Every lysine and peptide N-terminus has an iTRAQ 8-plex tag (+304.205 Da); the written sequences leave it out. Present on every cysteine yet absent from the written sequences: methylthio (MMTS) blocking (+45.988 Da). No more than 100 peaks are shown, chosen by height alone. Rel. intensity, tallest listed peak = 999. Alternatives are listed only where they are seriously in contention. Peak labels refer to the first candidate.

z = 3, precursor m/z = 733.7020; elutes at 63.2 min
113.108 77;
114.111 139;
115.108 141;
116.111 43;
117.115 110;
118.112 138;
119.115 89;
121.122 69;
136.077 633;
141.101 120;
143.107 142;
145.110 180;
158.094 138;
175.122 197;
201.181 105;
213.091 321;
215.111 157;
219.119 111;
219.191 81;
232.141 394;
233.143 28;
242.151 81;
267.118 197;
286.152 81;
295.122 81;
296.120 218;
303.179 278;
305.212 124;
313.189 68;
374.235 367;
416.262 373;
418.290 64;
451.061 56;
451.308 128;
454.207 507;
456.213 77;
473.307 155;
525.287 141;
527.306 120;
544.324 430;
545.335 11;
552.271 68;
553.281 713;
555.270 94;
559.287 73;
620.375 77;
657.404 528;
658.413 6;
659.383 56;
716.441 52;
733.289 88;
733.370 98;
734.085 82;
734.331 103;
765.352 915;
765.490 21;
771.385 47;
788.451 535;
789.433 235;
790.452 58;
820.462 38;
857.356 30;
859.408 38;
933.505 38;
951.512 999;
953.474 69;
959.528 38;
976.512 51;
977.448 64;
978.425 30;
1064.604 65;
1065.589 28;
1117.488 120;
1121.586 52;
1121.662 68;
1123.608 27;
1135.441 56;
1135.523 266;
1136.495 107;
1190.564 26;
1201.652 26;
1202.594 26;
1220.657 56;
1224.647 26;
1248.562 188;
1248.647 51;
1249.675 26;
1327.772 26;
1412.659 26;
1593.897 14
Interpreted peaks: 175.122: y1 +R, 232.141: y2 +G, 303.179: y3 +A, 416.262: y4 +L, 544.324: y5 +Q, 657.404: y6 +L, 788.451: y7 +M, 951.512: y8 +Y, 1064.604: y9 +L, 454.207: b1 +C, 553.281: b2 +V, 765.352: b4 +PD, 977.448: b6 +PD, 1135.523: b8 +TG, 158.094: y1-NH3, 215.111: y2-NH3, 286.152: y3-NH3, 527.306: y5-NH3, 1117.488: b8-H2O, 525.287: a2, 242.151: internal-LQ, 313.189: internal-QLA, 136.077: imm(Y), 305.212: whole tag, 113.108: reporter ion, 114.111: reporter ion, 115.108: reporter ion, 116.111: reporter ion, 117.115: reporter ion, 118.112: reporter ion, 119.115: reporter ion, 121.122: reporter ion, 233.143: y2 isotope, 658.413: y6 isotope
Proposed peptides: {"CVPDPDTGLYMLQLAGR": "very high"}
Modifications: only the fixed ones; Elemental formula: C88[13C]7H155N24[15N]O28S3; Mass error: +0.0 ppm; Matched intensity: 65%; Bonds covered: 13 of 16; Observed mass: 2198.084 Da

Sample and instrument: Species of origin: Homo sapiens. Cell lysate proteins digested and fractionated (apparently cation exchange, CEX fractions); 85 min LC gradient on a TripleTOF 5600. Sample details: strain: Calu-3; material: cells. The protease here was trypsin. The mass spectrometer was TripleTOF 5600.